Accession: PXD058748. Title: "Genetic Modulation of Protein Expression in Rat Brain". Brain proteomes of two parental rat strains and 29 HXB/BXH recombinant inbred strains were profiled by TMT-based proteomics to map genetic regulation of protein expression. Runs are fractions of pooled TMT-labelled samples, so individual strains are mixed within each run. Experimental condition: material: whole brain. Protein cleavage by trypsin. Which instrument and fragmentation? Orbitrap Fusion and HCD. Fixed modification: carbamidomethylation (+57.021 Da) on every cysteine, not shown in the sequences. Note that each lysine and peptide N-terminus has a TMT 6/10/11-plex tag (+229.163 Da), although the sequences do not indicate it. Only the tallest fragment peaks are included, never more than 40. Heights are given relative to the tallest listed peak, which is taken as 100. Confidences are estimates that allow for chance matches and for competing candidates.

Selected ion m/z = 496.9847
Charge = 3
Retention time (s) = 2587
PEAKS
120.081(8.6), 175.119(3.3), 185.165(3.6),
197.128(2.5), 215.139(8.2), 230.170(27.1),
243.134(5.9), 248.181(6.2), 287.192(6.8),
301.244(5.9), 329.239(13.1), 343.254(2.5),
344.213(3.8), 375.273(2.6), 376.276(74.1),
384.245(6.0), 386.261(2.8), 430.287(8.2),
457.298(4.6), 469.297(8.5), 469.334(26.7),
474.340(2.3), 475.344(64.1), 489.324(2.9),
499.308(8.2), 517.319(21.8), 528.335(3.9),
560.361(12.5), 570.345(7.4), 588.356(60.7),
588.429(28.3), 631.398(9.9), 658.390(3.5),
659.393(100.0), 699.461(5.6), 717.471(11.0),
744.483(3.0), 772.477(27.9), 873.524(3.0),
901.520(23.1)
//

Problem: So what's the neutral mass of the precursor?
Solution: 1487.932 Da, found by subtracting 1.00728 from the m/z and multiplying the difference by 3.

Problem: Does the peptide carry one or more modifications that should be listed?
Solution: Modifications to report: none.

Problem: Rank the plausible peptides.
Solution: VTSAALELVK [0.99]

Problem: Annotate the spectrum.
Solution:
m/z 215.139: internal LE-CO
m/z 230.170: intact tag
m/z 243.134: internal LE
m/z 301.244: a1
m/z 329.239: b1
m/z 376.276: y1
m/z 430.287: b2
m/z 475.344: y2
m/z 489.324: a3
m/z 499.308: b3-H2O
m/z 517.319: b3
m/z 560.361: a4
m/z 570.345: b4-H2O
m/z 588.356: b4
m/z 588.429: y3
m/z 631.398: a5
m/z 659.393: b5
m/z 699.461: y4-H2O
m/z 717.471: y4
m/z 744.483: a6
m/z 772.477: b6
m/z 873.524: a7
m/z 901.520: b7

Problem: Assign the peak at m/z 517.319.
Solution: The peak at m/z 517.319 is assigned to b3, which represents the first 3 residues (VTS), charge 1+.

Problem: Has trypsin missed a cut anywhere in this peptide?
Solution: There are none.

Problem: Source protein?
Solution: Phospholipid transfer protein (Pltp, E9PSP1), residues 130 to 139 (shared; other genes: 1).